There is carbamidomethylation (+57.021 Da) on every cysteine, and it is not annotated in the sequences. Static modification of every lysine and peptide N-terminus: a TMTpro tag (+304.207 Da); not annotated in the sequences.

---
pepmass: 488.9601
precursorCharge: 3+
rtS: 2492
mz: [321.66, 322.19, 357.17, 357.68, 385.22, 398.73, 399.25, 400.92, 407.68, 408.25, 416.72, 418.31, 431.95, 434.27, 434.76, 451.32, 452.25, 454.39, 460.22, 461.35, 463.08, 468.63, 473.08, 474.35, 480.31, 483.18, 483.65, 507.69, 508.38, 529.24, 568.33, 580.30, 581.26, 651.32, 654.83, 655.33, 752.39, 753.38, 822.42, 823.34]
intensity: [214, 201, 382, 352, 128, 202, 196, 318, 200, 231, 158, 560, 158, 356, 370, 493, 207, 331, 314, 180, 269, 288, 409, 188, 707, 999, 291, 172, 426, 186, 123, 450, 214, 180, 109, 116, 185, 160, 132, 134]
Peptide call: SHLATAEK - 99%
Elemental formula: C52[13C]14H111N13[15N]4O19
Error: -0.6 ppm
Backbone bonds with an ion: 6 of 7
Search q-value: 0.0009
Residues the ladder does not order: S1-H2
Ion assignments:
- 451.32: y1
- 580.30: y2
- 651.32: y3
- 752.39: y4
- 823.34: y5
- 529.24: b2
- 321.66: b3(2+)
- 357.17: b4(2+)
- 407.68: b5(2+)
- 507.69: b7(2+)
- 483.18: p-18(3+)
- 452.25: y1 isotope
- 581.26: y2 isotope

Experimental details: The sample originates from Streptomyces formicae. Digested with trypsin. Fragmentation by CID; spectra measured on Orbitrap Eclipse. Fragment tolerance: 0.5 m/z.